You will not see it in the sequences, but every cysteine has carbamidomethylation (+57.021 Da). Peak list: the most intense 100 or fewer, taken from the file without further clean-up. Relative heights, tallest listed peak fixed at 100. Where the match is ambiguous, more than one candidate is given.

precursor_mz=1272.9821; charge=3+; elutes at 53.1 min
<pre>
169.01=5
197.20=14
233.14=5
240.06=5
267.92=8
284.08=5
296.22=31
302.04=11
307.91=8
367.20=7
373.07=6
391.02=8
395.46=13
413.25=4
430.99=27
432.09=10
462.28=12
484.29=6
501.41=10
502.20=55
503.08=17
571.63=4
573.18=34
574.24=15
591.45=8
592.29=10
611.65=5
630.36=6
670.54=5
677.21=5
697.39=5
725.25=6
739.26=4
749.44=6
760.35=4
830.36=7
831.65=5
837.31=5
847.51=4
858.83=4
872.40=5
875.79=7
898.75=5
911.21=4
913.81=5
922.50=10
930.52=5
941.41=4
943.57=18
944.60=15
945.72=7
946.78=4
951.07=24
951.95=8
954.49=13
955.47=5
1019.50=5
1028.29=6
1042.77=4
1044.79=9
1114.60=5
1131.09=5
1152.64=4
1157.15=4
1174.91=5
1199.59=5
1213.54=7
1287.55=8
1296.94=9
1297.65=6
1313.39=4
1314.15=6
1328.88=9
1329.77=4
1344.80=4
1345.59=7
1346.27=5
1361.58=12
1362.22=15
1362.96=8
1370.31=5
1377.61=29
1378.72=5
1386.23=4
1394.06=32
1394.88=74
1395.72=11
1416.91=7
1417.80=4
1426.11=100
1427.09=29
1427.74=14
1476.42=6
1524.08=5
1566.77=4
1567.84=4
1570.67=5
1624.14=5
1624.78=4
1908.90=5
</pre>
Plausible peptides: {"(+42.01)-SGDEAAPVVVPPPVAEPAAIPEDM(+15.99)DLM(+15.99)TALELTLRK": "90%"}
PTMs: acetylation on the N-terminus, oxidation on M24 and oxidation on M27
Molecular formula: C167H274N40O57S2
Monoisotopic mass: 3815.9213 Da
Matched intensity: 38%
Bond coverage: 14 of 35
Taxon: Arabidopsis thaliana
Measured neutral mass: 3815.924 Da
Peak annotations: y5 (630.36) | y7 (872.40) | y8 (943.57) | y9 (1044.79) | y13 (1566.77) | y16²⁺ (954.49) | y24²⁺ (1328.88) | y25²⁺ (1377.61) | y26²⁺ (1426.11) | y26³⁺ (951.07) | b3 (302.04) | b4 (430.99) | b5 (502.20) | b6 (573.18) | b24²⁺ (1199.59) | b2-H2O (169.01) | b3-H2O (284.08) | b4 iso1 (432.09) | b5 iso1 (503.08) | b6 iso1 (574.24) | y13 iso1 (1567.84)

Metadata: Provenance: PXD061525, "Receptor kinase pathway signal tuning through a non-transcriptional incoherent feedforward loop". Sample from Arabidopsis thaliana. Conditions of this sample: treatment: CLE45 peptide; material: roots; dose: 20 nM; time: 3 h treatment; extract: anti-GFP immunoprecipitate, gel lane 15-250 kDa. Protein digestion was performed with trypsin. The peptides were measured on Orbitrap Fusion. Fragments were measured at unit resolution, so match them within 0.5 m/z.